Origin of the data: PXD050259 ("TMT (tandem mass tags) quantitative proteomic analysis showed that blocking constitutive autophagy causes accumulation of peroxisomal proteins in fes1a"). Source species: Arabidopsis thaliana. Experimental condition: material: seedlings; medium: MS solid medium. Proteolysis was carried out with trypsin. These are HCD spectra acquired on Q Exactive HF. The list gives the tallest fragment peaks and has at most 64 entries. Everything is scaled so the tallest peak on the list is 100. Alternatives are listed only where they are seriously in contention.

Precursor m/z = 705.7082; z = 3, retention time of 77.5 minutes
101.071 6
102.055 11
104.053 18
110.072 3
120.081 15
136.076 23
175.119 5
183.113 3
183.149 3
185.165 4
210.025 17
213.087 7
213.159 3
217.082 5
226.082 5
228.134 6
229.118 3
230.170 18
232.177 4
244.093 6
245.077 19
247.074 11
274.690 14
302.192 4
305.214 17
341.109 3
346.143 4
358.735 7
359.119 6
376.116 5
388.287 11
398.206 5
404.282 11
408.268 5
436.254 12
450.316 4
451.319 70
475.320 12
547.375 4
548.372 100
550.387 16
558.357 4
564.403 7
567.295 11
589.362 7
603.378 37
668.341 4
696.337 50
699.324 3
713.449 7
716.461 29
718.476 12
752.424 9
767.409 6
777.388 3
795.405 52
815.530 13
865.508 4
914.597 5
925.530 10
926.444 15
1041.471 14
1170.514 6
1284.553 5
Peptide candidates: {"[+304.2071]-MMEVMDENLGLPK[+304.2071]": "very strong, 99%"}
Formula: C79[13C]14H157N17[15N]4O27S3
Monoisotopic mass: 2114.1071 Da
Mass error: -2.0 ppm
Neutral mass: 2114.103 Da
Peak identities:
imm E 102.055
imm M 104.053
internal DE-28 217.082
internal EN-18 226.082
internal NL 228.134
internal EV 229.118
internal EN 244.093
internal DE 245.077
internal MD 247.074
y2^2 274.690
intact tag 305.214
internal DEN-18 341.109
internal VMD 346.143
internal DEN 359.119
internal MDE 376.116
b1 436.254
y1 451.319
y2 548.372
b2 567.295
a3 668.341
b3 696.337
y4 718.476
a4 767.409
b4-18 777.388
b4 795.405
b5 926.444
b6 1041.471
b7 1170.514
b8 1284.553